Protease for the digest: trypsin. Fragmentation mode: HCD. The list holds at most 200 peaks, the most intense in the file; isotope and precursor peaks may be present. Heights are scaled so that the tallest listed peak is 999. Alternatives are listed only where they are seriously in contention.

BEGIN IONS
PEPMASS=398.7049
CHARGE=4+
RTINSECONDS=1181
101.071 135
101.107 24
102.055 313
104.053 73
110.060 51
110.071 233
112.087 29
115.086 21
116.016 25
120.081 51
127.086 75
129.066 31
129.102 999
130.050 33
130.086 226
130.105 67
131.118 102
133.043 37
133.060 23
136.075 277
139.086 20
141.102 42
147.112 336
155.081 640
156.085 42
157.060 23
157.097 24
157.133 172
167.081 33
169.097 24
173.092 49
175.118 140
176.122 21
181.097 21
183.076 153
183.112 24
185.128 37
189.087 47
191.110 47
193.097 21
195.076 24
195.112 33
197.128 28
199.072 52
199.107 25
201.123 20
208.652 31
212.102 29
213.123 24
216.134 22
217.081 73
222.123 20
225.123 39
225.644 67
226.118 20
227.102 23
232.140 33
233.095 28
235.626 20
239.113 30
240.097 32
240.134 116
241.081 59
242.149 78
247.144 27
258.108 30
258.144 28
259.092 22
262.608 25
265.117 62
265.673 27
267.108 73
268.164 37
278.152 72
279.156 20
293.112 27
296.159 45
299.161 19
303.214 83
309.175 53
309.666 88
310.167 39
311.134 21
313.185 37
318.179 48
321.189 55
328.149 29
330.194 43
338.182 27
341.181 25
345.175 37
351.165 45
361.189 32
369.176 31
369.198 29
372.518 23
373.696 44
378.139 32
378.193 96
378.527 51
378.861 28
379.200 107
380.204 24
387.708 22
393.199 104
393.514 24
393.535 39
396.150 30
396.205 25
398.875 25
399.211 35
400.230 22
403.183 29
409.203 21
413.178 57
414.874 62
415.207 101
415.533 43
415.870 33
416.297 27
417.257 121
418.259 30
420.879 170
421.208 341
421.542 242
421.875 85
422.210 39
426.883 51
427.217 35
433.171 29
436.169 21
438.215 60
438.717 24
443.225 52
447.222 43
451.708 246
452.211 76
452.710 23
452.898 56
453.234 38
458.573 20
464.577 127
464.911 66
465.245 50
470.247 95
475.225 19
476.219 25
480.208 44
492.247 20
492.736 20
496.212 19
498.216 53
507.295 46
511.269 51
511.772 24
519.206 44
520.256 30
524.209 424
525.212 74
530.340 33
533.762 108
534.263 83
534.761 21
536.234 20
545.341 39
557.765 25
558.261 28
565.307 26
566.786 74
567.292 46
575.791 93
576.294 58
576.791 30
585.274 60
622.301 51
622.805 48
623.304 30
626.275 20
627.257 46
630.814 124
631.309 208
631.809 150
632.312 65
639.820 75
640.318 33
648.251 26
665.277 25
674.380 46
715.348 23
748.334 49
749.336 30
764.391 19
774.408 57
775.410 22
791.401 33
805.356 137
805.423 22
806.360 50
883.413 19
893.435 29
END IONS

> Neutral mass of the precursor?
The m/z less the proton mass (1.00728), all multiplied by 4, is 1590.790 Da.

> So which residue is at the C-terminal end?
K, that is, lysine.

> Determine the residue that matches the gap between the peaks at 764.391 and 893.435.
The gap amounts to 129.044; the matching residue is glutamate (E) at residue mass 129.043.

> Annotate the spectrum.
147.112 [y1 +K], 278.152 [y2 +M], 379.200 [y3 +T], 507.295 [y4 +K], 318.179 [y5(2+) +Q], 764.391 [y6 +E], 893.435 [y7 +E], 447.222 [y7(2+)], 511.269 [y8(2+) +K], 341.181 [y8(3+)], 575.791 [y9(2+) +E], 639.820 [y10(2+) +Q], 426.883 [y10(3+)], 464.577 [y11(3+) +L], 129.102 [y1-H2O], 130.086 [y1-NH3], 361.189 [y3-H2O], 181.097 [y3-H2O(2+)], 309.175 [y5-H2O(2+)], 309.666 [y5-NH3(2+)], 373.696 [y6-H2O(2+)], 438.215 [y7-H2O(2+)], 566.786 [y9-H2O(2+)], 630.814 [y10-H2O(2+)], 631.309 [y10-NH3(2+)], 183.076 [b2-H2O], 296.159 [b3-H2O], 102.055 [a1], 173.092 [a2], 313.185 [int(ALQ)], 101.071 [immonium Q], 101.107 [immonium K], 104.053 [immonium M], 130.105 [y1-H2O 13C], 279.156 [y2 13C], 310.167 [y5-NH3(2+) 13C], 380.204 [y3 13C], 427.217 [y10(3+) 13C], 438.717 [y7-H2O(2+) 13C], 464.911 [y11(3+) 13C], 465.245 [y11(3+) 13C2], 511.772 [y8(2+) 13C], 567.292 [y9-H2O(2+) 13C], 576.294 [y9(2+) 13C], 576.791 [y9(2+) 13C2], 631.809 [y10-NH3(2+) 13C], 632.312 [y10-NH3(2+) 13C2], 640.318 [y10(2+) 13C]

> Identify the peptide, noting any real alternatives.
EALQEKEEQKTMK
Conf.: confident, 99%